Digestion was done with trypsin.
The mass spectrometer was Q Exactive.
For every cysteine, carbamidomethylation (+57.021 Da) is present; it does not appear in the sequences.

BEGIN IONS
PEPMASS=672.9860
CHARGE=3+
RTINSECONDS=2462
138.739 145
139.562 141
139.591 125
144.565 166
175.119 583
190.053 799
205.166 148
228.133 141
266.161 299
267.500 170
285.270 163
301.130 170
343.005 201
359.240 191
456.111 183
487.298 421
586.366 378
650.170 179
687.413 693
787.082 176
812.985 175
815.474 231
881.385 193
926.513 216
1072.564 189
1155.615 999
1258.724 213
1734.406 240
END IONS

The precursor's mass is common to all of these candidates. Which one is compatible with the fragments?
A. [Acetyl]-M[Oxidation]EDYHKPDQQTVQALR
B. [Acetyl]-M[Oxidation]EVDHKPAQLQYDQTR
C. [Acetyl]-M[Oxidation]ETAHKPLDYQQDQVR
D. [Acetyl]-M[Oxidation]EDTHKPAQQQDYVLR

A, which is [Acetyl]-M[Oxidation]EDYHKPDQQTVQALR. Ion types: b and y; matched: 8 for A, 2 for B, 2 for C and 2 for D.

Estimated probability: 99%
Peak identities: 175.119 y1 | 359.240 y3 | 487.298 y4 | 586.366 y5 | 687.413 y6 | 815.474 y7 | 1155.615 y10 | 190.053 b1 | 926.513 y8-17 | 228.133 int(VQ) | 266.161 int(HK) | 301.130 int(YH)